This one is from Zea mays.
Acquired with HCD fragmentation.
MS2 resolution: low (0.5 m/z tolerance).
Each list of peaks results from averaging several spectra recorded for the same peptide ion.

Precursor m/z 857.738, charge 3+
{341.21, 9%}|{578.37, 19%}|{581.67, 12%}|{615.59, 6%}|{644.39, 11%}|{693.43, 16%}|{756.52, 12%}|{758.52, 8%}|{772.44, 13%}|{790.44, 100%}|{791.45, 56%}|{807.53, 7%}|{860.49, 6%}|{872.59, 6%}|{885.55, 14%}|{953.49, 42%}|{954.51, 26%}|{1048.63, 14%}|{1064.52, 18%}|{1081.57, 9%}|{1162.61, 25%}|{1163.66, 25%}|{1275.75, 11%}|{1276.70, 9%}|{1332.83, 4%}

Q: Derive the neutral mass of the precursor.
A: It comes to 2570.192 Da, via (m/z − 1.00728) × 3.

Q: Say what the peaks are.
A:
578.37: y5
693.43: y6
790.44: y7
953.49: y8
1081.57: y9
756.52: b7
885.55: b8
1048.63: b9
1162.61: b10
1275.75: b11
1332.83: b12
1064.52: y9-NH3
341.21: b4-H2O
772.44: y7-H2O or y20+++
791.45: y7 isotope
954.51: y8 isotope
1276.70: b11 isotope

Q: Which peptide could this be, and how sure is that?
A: LGSTLHFEYNLGSAQYPDQTSDK, probability 0.99

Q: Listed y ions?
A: y5, y6, y7, y8 and y9.

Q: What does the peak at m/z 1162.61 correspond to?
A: m/z 1162.61 corresponds to b10, i.e. the first 10 residues (LGSTLHFEYN), charge 1+.

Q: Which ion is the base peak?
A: Peak m/z 790.44 -> y7: the last 7 residues (PDQTSDK), charge 1+.

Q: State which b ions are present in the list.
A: b7, b8, b9, b10, b11 and b12.